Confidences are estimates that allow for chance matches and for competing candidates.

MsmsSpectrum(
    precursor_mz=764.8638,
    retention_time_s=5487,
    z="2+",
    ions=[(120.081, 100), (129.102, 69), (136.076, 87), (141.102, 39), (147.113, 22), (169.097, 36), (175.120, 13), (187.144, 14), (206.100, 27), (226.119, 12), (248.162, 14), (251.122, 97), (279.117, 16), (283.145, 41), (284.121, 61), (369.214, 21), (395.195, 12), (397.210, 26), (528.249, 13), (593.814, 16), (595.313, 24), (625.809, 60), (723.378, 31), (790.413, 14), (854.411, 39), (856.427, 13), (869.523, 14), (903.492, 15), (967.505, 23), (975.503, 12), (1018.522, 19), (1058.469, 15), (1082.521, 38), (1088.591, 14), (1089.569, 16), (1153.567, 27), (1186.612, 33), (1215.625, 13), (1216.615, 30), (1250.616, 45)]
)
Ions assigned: 147.113 [y1], 248.162 [y2], 395.195 [y3], 595.313 [y5], 723.378 [y6], 854.411 [y7], 967.505 [y8], 1082.521 [y9], 1153.567 [y10], 1250.616 [y11], 625.809 [y11 2+], 279.117 [b2], 129.102 [y1-H2O], 790.413 [y7-CH4SO], 1018.522 [y9-CH4SO], 1089.569 [y10-CH4SO], 1186.612 [y11-CH4SO], 593.814 [y11-CH4SO 2+], 251.122 [a2], 141.102 [int PA-CO], 169.097 [int PA], 397.210 [int PADL], 528.249 [int PADLM], 120.081 [immonium F]
Candidate: MFPADLMQSLM(ox)TK
Confidence in the match: very strong
Modifications: oxidation on M11
Theoretical neutral mass: 1527.7135 Da
Precursor error: -0.3 ppm
Cleavages seen: 10 of 12
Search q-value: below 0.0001
Source protein: Vitellogenin domain-containing protein (apobb.1, A0A8C4GX89)
Location: 782-794
Organism: Dicentrarchus labrax

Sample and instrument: This sample is of Dicentrarchus labrax origin. The digestion used trypsin. Source instrument: Orbitrap Exploris 480.